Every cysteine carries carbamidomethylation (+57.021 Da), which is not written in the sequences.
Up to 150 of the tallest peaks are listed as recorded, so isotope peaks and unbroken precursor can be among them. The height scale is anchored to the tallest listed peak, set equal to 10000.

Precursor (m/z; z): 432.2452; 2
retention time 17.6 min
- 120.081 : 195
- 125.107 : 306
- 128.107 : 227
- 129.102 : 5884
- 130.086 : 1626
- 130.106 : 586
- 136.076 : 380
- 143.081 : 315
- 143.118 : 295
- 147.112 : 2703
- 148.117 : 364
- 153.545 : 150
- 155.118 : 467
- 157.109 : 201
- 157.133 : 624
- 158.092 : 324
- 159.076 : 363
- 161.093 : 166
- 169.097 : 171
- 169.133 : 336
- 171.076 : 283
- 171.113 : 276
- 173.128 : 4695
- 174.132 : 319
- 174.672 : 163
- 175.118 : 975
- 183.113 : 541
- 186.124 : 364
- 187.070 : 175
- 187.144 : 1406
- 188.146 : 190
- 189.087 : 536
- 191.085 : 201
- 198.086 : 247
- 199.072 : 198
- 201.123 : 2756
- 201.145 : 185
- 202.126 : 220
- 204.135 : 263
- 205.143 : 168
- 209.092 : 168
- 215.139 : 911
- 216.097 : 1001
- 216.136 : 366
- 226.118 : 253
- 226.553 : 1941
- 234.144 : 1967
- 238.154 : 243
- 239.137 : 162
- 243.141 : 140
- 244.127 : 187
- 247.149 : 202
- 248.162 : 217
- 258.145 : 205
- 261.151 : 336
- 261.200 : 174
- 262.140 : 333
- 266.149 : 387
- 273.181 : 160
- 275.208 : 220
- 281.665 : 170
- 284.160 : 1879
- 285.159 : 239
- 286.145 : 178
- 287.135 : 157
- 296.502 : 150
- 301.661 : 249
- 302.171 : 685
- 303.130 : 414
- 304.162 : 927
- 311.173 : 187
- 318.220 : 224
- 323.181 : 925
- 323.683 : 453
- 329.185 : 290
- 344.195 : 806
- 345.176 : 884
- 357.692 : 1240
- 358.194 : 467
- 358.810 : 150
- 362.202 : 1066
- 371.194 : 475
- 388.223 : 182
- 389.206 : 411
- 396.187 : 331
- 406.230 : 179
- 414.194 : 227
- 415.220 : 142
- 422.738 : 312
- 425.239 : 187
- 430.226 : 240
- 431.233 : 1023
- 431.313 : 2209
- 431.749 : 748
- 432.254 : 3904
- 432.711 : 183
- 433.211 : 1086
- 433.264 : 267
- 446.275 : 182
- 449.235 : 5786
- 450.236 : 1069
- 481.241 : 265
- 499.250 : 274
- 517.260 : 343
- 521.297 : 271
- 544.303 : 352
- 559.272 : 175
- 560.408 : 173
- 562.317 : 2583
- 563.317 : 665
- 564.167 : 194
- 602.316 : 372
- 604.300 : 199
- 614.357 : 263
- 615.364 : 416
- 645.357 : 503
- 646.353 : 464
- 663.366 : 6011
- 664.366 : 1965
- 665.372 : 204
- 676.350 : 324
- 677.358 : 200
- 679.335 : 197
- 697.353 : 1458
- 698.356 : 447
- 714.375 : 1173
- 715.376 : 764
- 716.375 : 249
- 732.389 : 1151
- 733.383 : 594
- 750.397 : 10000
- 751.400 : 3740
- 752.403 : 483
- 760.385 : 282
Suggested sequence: ISTLSQSK
Probability correct: 99%
Calculated mass: 862.4760 Da | Precursor mass error: -0.2 ppm | Share of listed intensity explained: 64% | Bonds covered: 7 of 7 | Species: Fervidobacterium pennivorans | Measured neutral mass: 862.476 Da
What each peak is: y_1-H2O 129.102; y_1-NH3 130.086; y_1-H2O+i 130.106; y_1 147.112; y_1+i 148.117; internal ST-CO 161.093; internal ST-H2O 171.076; a_2 173.128; a_2+i 174.132; b_2-H2O 183.113; internal TL-CO 187.144; internal TL-CO+i 188.146; internal ST 189.087; internal SQ-H2O 198.086; b_2 201.123; b_2+i 202.126; internal TL 215.139; internal SQ 216.097; y_2-H2O 216.136; y_2 234.144; y_5^2 281.665; b_3-H2O 284.160; b_3 302.171; internal SQS 303.130; y_6-H2O^2 323.181; y_6-H2O^2+i 323.683; y_3-H2O 344.195; y_3-NH3 345.176; y_3 362.202; internal TLSQ 430.226; y_4 449.235; y_4+i 450.236; y_5-H2O 544.303; y_5 562.317; y_5+i 563.317; y_6-H2O 645.357; y_6 663.366; y_6+i 664.366; y_6+2i 665.372; y_7-H2O 732.389; y_7 750.397; y_7+i 751.400; y_7+2i 752.403

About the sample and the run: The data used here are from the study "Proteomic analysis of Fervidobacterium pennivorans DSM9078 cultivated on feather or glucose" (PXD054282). Species: Fervidobacterium pennivorans DSM 9078. Sample details: strain: DSM 9078; genome: CP003260. The protease used was trypsin. Measurements were performed with Orbitrap Exploris 480 as the instrument.